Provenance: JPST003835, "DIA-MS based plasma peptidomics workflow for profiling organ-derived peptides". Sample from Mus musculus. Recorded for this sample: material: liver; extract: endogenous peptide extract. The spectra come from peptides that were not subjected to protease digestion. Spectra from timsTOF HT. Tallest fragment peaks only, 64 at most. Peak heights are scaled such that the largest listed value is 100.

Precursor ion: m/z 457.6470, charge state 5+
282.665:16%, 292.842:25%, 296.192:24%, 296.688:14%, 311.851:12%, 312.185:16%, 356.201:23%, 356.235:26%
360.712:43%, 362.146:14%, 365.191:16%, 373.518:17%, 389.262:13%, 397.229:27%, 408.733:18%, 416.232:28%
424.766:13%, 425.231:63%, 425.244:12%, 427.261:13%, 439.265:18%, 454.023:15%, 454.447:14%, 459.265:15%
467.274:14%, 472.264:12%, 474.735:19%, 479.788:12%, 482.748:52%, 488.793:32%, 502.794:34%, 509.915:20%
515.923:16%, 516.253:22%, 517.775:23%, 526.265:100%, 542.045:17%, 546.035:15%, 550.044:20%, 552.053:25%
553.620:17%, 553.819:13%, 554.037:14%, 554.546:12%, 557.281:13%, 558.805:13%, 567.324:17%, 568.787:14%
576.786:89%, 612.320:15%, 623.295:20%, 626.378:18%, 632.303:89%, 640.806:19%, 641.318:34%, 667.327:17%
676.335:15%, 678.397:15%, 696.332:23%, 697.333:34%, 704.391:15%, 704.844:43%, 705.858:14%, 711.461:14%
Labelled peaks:
296.192  y(4)^2+
360.712  y(5)^2+ +E
425.231  y(6)^2+ +E
482.748  y(7)^2+ +D
526.265  y(8)^2+ +S
576.786  y(9)^2+ +T
640.806  y(10)^2+ +Q
676.335  y(11)^2+ +A
704.844  y(12)^2+ +G
515.923  y(13)^3+ +H
553.620  y(14)^3+ +L
356.201  b(3) +AQR
626.378  b(6) +AKA
292.842  b(8)^3+ +LH
467.274  b(9)^2+ +G
311.851  b(9)^3+
502.794  b(10)^2+ +A
416.232  y(6)-H2O^2+
632.303  y(10)-NH3^2+
667.327  y(11)-H2O^2+
696.332  y(12)-NH3^2+
516.253  y(13)^3+ 13C
Candidates:
#1 AQRAKALHGAQTSDEERFLR, confident, 99%
Mods: none
Theoretical neutral mass: 2283.1832 Da
Backbone bonds with an ion: 12 of 19
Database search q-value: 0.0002
Protein: SRA stem-loop-interacting RNA-binding protein, mitochondrial (Slirp, Q9D8T7)
Position in protein: 93-112
Protein's organism: Mus musculus
Neutral mass: 2283.199 Da